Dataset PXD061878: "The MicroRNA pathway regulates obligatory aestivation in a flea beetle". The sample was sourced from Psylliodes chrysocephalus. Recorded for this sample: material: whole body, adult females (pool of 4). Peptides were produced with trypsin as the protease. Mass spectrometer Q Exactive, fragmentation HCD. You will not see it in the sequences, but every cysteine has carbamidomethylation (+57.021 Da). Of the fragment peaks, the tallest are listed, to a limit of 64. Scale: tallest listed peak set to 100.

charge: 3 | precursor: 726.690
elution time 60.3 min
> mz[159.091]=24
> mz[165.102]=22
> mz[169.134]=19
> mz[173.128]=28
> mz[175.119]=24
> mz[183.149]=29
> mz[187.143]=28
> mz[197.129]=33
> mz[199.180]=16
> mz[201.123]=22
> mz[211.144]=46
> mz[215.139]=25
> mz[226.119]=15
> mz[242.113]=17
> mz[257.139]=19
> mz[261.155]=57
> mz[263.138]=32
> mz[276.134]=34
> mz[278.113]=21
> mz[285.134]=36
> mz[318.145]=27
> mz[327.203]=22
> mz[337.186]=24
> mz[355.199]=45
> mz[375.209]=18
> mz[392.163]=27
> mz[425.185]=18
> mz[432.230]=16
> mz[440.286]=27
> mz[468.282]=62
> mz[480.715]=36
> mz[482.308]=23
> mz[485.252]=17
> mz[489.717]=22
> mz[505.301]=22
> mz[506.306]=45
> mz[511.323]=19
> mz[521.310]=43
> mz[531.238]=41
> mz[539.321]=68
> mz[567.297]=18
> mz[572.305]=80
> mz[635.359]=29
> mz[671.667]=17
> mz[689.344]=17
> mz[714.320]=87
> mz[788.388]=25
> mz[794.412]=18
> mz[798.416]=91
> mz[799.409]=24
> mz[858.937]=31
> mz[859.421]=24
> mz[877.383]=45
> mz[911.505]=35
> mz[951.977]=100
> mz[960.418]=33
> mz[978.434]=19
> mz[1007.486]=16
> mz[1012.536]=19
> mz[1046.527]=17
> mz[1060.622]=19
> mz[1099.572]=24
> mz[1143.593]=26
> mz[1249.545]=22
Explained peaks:
- y2 +NK, 261.155
- y4 +FI, 521.310
- y5 +N, 635.359
- y6 +Y, 798.416
- y7 +I, 911.505
- y8 +T, 1012.536
- y9 +S, 1099.572
- b2 +HF, 285.134
- b4 +TV, 485.252
- b7 +GGD, 714.320
- b8 +Y, 877.383
- b9 +T, 978.434
- b9++, 489.717
- b9-H2O, 960.418
- b9-H2O++, 480.715
- b10-H2O++, 531.238
- b12-H2O, 1249.545
- b18-H2O++, 1007.486
- a2, 257.139
- internal-YNF, 425.185
Candidate: HFTVGGDYTTSTIYNFINK
Posterior probability: 0.99
Could also be: none close
Formula: C100H144N24O31
Matched intensity: 35%
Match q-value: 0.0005
From protein: Amidase domain-containing protein (PSYICH_LOCUS7365, A0A9P0CU73)
Taxon: Psylliodes chrysocephalus
Neutral mass: 2177.048 Da
Stretches of unproven order: H1-F2, T3-V4, G5-D7, F16-I17, N18-K19